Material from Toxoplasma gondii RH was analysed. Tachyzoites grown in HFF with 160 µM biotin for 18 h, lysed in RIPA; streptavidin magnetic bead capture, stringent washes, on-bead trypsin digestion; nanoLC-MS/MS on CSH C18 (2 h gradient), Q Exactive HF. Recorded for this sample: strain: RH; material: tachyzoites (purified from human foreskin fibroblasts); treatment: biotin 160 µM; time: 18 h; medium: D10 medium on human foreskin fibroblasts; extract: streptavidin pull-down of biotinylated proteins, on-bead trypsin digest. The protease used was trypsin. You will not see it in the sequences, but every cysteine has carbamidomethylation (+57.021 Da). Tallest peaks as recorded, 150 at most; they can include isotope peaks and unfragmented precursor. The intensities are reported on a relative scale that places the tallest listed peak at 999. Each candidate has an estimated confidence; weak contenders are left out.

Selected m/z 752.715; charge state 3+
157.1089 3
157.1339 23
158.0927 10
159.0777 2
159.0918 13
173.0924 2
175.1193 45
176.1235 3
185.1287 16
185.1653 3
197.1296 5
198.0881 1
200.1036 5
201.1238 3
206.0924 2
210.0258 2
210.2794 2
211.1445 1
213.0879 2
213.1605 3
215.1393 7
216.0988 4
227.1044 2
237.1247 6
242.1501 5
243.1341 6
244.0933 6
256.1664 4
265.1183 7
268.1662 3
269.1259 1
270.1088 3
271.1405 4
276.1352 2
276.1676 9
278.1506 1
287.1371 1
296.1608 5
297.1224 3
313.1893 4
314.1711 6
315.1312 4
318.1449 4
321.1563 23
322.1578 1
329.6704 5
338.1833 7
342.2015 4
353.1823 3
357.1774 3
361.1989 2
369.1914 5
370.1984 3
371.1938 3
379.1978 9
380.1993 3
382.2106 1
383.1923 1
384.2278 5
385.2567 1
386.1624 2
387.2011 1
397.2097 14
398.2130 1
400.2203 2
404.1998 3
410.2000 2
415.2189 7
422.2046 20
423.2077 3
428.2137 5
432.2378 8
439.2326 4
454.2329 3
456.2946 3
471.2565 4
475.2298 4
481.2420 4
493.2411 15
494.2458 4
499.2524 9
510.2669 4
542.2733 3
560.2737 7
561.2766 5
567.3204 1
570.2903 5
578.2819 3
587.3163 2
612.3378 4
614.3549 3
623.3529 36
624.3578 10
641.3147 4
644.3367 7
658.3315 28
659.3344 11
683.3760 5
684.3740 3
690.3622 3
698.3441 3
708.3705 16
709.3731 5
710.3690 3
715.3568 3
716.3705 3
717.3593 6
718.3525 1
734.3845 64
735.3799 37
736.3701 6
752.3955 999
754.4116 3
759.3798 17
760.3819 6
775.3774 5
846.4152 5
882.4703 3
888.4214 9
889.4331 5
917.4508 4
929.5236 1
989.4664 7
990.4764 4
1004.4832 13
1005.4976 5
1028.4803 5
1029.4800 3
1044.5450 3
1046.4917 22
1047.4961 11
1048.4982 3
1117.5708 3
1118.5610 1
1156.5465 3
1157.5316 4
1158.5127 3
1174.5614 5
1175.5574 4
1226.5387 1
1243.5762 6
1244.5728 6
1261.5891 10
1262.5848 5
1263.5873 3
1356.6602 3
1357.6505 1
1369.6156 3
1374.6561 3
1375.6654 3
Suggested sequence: ALADGALAAQLSQGTETPEAWR
Estimated probability: 0.99
Mods: none
Chemical formula: C97H154N28O34
Monoisotopic mass: 2255.1182 Da
Explained intensity: 23%
Cleavages seen: 19 of 21
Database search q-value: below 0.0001
Protein match: Myosin F (BN1205_029490, B9QML2)
Protein positions: 773-794
Neutral mass: 2255.123 Da
Peak annotations: 175.1193 y1, 361.1989 y2, 432.2378 y3, 658.3315 y5, 329.6704 y5^2, 759.3798 y6, 888.4214 y7, 989.4664 y8, 1046.4917 y9, 1174.5614 y10, 1261.5891 y11, 1374.6561 y12, 185.1287 b2, 256.1664 b3, 371.1938 b4, 428.2137 b5, 499.2524 b6, 612.3378 b7, 683.3760 b8, 754.4116 b9, 882.4703 b10, 157.1089 y1-18, 158.0927 y1-17, 321.1563 y5-17^2, 1028.4803 y9-18, 1156.5465 y10-18, 1157.5316 y10-17, 1243.5762 y11-18, 1356.6602 y12-18, 353.1823 b4-18, 410.2000 b5-18, 481.2420 b6-18, 157.1339 a2, 400.2203 a5, 471.2565 a6, 159.0777 internal GT, 198.0881 internal SQ-18, 200.1036 internal AQ, 201.1238 internal LS, 216.0988 internal SQ, 227.1044 internal PE, 242.1501 internal QL, 244.0933 internal ADG, 269.1259 internal QGT-18, 271.1405 internal AAQ, 287.1371 internal QGT, 313.1893 internal AQL, 315.1312 internal ADGA, 357.1774 internal LADG, 384.2278 internal LAAQ, 159.0918 W immonium, 176.1235 y1+i, 659.3344 y5+i, 684.3740 b8+i, 760.3819 y6+i, 990.4764 y8+i, 1029.4800 y9-18+i, 1047.4961 y9+i, 1048.4982 y9+2i, 1175.5574 y10+i, 1244.5728 y11-18+i, 1262.5848 y11+i, 1263.5873 y11+2i, 1375.6654 y12+i